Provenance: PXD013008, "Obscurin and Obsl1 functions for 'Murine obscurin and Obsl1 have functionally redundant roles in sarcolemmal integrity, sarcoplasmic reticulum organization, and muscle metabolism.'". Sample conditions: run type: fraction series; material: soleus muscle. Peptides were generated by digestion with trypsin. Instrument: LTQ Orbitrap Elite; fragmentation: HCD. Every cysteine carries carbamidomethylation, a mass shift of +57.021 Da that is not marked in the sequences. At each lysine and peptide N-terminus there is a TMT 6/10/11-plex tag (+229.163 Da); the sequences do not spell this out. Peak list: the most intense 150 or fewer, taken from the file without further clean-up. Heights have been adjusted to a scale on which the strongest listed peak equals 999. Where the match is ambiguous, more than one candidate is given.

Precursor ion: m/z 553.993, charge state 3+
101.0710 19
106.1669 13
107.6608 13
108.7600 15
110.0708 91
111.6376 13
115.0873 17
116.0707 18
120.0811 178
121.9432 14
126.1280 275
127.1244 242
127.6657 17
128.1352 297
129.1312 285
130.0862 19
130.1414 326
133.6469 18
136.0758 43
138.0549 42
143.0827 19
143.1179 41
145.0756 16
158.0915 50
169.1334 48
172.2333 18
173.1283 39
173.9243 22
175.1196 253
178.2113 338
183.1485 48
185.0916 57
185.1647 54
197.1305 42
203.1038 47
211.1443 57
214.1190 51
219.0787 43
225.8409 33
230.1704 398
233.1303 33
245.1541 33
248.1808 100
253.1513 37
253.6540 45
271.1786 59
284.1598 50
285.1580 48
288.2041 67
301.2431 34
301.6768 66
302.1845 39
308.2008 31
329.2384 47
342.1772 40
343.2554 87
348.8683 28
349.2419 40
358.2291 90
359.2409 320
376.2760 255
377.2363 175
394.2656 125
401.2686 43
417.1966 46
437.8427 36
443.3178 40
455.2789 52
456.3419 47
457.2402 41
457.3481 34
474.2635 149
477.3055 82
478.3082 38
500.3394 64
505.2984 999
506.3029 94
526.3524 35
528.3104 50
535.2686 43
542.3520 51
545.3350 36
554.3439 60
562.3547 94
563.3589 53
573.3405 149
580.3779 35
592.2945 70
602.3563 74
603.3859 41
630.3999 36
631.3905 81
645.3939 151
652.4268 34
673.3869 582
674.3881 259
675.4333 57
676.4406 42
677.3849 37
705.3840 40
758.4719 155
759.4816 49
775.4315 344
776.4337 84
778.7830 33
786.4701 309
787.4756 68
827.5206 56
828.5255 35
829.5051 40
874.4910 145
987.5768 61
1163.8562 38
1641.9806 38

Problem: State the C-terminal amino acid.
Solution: Arginine, i.e. R.

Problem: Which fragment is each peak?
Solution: 505.30 -> b2 | 673.39 -> b4 | 230.17 -> cleaved tag | 775.43 -> y7 | 130.14 -> reporter | 359.24 -> y3 | 786.47 -> b5 | 128.14 -> reporter | 129.13 -> reporter | 126.13 -> reporter | 674.39 -> b4 isotope | 175.12 -> y1 | 127.12 -> reporter | 120.08 -> imm. F | 377.24 -> b1 | 758.47 -> a5 | 645.39 -> a4 | 474.26 -> y4 | 573.34 -> y5 | 874.49 -> y8 | 506.30 -> b2 isotope | 776.43 -> y7 isotope | 477.31 -> a2 | 602.36 -> b3 | 787.48 -> b5 isotope | 288.20 -> y2 | 987.58 -> y9 | 271.18 -> y2-NH3 | 185.09 -> int. TT-H2O | 158.09 -> y1-NH3 | 759.48 -> a5 isotope | 203.10 -> int. TT | 417.20 -> int. TTVD | 457.24 -> y4-NH3 | 349.24 -> a1 | 478.31 -> a2 isotope | 101.07 -> imm. Q

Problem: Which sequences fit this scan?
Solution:
#1 FQPALVTTVDALR 99%

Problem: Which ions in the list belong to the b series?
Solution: b1, b2, b3, b4 and b5.

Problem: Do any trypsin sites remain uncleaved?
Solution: No, none.

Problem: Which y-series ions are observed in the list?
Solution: y1, y2, y3, y4, y5, y7, y8 and y9.

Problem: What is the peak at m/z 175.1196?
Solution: Peak at m/z 175.1196, assigned y1: the last residue (R), charge 1+.